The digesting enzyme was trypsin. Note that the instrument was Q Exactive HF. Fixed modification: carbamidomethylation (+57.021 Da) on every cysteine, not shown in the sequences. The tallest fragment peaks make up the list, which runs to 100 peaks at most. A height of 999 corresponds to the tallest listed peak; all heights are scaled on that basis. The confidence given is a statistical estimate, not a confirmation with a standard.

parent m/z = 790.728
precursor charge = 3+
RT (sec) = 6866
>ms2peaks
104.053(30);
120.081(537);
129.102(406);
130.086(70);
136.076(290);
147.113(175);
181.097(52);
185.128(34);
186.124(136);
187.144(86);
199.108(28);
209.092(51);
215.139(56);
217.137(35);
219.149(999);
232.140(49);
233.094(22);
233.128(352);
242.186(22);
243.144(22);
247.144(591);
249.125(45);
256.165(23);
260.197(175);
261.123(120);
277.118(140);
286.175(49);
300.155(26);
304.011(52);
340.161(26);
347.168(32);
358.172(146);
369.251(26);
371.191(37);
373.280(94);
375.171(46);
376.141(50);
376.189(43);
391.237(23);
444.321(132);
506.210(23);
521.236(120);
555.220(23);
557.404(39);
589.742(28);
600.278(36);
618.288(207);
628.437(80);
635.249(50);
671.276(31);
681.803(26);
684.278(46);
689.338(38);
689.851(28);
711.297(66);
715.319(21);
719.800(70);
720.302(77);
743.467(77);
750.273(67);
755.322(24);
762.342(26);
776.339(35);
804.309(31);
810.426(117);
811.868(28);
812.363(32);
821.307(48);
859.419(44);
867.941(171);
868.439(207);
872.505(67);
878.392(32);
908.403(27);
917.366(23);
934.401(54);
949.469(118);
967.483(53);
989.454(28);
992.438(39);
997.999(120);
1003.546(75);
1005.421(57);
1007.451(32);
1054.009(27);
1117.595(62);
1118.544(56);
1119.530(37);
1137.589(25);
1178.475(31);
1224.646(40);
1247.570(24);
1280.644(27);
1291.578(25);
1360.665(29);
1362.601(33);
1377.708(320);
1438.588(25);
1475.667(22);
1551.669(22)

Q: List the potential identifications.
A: VFEPYN(deam)GGKPYNMEDAIALIK - near certain, 99%

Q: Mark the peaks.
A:
ion	m/z
Imm-M	104.053
Imm-F	120.081
y1-H2O+	129.102
y1-NH3+	130.086
Imm-Y	136.076
y1+	147.113
internal AI	185.128
internal GK	186.124
y3++	187.144
a2+	219.149
internal PY-CO	233.128
y2-H2O+	242.186
internal GGK	243.144
b2+	247.144
internal FE-CO	249.125
internal AIA	256.165
y2+	260.197
internal PY	261.123
internal FE	277.118
internal DAI	300.155
b3-H2O+	358.172
internal AIAL	369.251
internal DAIA	371.191
y3+	373.280
b3+	376.189
y4+	444.321
internal PYNM	506.210
y5+	557.404
b5-H2O+	618.288
y6+	628.437
internal PYNME	635.249
y7+	743.467
internal PYNMED	750.273
y15++	810.426
y16-NH3++	859.419
y16++	867.941
y16++ iso1	868.439
y8+	872.505
y17++	949.469
y18++	997.999
y9+	1003.546
y19-NH3++	1054.009
y10+	1117.595
y11+	1280.644
y12-NH3+	1360.665
y12+	1377.708

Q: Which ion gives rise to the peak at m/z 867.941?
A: The peak at m/z 867.941 comes from y16++, that is, the last 16 residues (NGGKPYNMEDAIALIK), charge 2+.